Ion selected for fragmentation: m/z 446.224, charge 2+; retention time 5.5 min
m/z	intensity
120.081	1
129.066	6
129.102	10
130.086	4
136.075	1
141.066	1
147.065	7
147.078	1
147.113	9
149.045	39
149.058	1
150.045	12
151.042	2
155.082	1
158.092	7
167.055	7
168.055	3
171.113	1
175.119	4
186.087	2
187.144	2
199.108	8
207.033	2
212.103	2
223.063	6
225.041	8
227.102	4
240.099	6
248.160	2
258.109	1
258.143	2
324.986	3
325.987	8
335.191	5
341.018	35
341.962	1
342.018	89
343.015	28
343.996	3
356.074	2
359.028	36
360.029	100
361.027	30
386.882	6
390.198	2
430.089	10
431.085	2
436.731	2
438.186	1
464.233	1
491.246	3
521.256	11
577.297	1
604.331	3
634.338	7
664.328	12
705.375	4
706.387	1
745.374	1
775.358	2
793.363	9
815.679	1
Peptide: EQIGESTK
Confidence: 90%
Modified residues: none | Chemical formula: C36H62N10O16 | Theoretical neutral mass: 890.4345 Da | Intensity explained: 10% | Bond coverage: 6 of 7 | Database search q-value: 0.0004 | Neutral mass: 890.433 Da
Peak assignments: 129.102 is y1-18; 130.086 is y1-17; 147.113 is y1; 240.099 is b2-18; 248.160 is y2; 258.109 is b2; 335.191 is y3; 464.233 is y4; 521.256 is y5; 634.338 is y6; 745.374 is y7-17

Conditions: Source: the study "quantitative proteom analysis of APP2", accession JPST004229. Sample organism: Arabidopsis thaliana. Peptides were produced with trypsin as the protease. Mass spectrometer Orbitrap Exploris 480, fragmentation HCD.